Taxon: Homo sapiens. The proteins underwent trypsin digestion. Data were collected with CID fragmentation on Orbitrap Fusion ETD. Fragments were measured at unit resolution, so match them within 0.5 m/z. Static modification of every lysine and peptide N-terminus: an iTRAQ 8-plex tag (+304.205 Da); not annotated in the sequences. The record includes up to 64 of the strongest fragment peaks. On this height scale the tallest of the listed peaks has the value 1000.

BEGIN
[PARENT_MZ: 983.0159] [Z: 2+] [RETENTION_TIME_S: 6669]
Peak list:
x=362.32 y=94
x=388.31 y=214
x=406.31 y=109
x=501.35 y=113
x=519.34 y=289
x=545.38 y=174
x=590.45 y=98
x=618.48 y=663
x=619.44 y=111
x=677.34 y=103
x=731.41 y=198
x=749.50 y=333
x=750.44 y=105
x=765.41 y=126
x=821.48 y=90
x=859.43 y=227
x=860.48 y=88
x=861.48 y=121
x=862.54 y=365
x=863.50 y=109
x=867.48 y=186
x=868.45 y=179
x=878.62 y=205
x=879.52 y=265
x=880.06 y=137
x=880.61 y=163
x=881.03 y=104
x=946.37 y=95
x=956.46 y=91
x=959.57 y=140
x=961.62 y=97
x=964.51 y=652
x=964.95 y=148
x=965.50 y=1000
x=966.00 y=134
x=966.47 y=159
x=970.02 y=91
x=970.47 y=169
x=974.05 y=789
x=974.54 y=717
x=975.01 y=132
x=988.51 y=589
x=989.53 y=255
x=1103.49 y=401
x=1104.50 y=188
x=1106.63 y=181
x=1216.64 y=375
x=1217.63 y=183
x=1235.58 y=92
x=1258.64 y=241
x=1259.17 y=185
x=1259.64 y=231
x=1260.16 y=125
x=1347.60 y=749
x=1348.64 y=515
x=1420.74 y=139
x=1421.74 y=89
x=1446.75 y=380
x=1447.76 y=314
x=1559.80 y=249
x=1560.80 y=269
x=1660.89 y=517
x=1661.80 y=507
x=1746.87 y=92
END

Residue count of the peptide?
A total of 14 residues.

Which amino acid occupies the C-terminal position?
Arginine, written R.

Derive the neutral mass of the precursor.
The neutral mass is 1964.017 Da, from (m/z − 1.00728) × 2.

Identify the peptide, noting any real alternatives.
TLVMLDEQGEQLER, near certain, 99%

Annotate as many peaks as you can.
y4 545.38, y7 859.43, y8 988.51, y9 1103.49, y10 1216.64, y11 1347.60, y12 1446.75, y13 1559.80, b1 406.31, b2 519.34, b3 618.48, b4 749.50, b5 862.54, b7 1106.63, b10 1420.74, y8-18 970.47, b2-18 501.35, b6-18 959.57, a3 590.45, y6 or b4-18 731.41, precursor-18^2 974.05, b3 M+1 619.44, b4 M+1 750.44, y7 M+1 860.48, b5 M+1 863.50, y8 M+1 989.53, y9 M+1 1104.50, y11 M+1 1348.64, b10 M+1 1421.74, y12 M+1 1447.76, y13 M+1 1560.80

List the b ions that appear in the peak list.
b1, b2, b3, b4, b5, b7 and b10.

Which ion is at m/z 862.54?
m/z 862.54 is labelled b5, which refers to the first 5 residues (TLVML), charge 1+.

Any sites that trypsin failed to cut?
No missed sites.

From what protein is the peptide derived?
Synaptosomal-associated protein 25 (SNAP25, P60880), residues 46 to 59.